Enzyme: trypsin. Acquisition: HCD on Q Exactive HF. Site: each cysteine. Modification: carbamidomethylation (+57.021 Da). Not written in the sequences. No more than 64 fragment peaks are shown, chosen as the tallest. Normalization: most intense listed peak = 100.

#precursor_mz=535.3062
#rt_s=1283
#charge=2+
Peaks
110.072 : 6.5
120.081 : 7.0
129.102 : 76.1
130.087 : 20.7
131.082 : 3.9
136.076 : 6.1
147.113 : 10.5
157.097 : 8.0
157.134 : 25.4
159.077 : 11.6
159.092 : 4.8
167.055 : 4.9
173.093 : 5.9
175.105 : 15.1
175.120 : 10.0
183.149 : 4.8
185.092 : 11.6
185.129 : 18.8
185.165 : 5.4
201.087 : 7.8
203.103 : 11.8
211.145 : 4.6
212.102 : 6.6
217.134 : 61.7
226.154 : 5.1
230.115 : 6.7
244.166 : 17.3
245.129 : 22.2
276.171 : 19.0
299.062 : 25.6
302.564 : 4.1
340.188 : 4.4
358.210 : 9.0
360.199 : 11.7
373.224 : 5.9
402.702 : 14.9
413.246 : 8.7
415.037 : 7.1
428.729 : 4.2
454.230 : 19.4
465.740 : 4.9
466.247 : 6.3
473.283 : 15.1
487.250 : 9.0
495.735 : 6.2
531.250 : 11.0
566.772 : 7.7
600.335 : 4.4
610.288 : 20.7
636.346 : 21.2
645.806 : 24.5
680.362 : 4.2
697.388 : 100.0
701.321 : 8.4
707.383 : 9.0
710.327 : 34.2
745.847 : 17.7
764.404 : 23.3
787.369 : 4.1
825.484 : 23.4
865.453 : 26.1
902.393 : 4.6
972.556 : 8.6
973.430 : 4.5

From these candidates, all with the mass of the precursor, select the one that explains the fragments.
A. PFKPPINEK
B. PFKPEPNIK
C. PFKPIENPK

C (PFKPIENPK). b and y ion matches: 8 for A, 8 for B and 11 for C.

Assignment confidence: very strong, 99%
Fragment matches: 120.08 (immonium F), 129.10 (y1-H2O), 130.09 (y1-NH3), 147.11 (y1), 217.13 (a2), 226.15 (y2-H2O), 244.17 (y2), 245.13 (b2), 340.19 (int(PIE)), 358.21 (y3), 373.22 (b3), 413.25 (y7++), 454.23 (int(PIEN)), 487.25 (y4), 600.34 (y5), 680.36 (y6-NH3), 697.39 (y6), 825.48 (y7), 972.56 (y8)
Apparently also in the isolation window: TTTGAYIANR, 2+, precursor 534.28. Ions: 175.12 (y1), 203.10 (b2), 360.20 (y3), 473.28 (y4), 636.35 (y5), 707.38 (y6), 764.40 (y7), 865.45 (y8)